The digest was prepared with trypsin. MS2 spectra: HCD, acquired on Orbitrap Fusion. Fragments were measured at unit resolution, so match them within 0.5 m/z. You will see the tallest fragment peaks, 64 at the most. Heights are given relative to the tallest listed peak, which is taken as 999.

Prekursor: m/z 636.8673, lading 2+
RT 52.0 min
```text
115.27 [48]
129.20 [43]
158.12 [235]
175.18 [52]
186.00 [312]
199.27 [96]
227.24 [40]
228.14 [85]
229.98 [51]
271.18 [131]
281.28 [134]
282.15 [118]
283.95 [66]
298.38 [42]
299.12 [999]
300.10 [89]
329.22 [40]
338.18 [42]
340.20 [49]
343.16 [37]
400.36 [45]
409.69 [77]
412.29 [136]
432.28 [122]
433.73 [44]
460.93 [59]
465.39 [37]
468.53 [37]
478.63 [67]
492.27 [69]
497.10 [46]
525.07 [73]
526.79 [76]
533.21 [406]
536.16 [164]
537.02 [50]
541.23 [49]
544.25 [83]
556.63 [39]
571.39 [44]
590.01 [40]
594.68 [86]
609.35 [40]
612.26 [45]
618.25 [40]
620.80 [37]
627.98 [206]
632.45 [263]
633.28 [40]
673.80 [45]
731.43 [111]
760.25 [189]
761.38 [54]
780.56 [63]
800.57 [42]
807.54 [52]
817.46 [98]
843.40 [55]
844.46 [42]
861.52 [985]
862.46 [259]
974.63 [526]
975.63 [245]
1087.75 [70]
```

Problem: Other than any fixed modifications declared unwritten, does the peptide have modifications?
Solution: No modification to report.

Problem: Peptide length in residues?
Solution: It has 12 residues.

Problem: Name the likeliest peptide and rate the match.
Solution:
- NALITQVTGTVR: confident, 99%

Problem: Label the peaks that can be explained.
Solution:
| m/z | ion |
|---|---|
| 158.12 | a2 or y1-NH3 |
| 175.18 | y1 |
| 186.00 | b2 |
| 271.18 | a3 |
| 281.28 | b3-H2O |
| 299.12 | b3 |
| 412.29 | b4 |
| 432.28 | y4 |
| 533.21 | y5 |
| 544.25 | y10(2+) |
| 627.98 | p-H2O(2+) |
| 632.45 | y6 |
| 633.28 | y6 iso1 |
| 760.25 | y7 |
| 761.38 | y7 iso1 |
| 843.40 | y8-H2O |
| 861.52 | y8 |
| 862.46 | y8 iso1 |
| 974.63 | y9 |
| 975.63 | y9 iso1 |
| 1087.75 | y10 |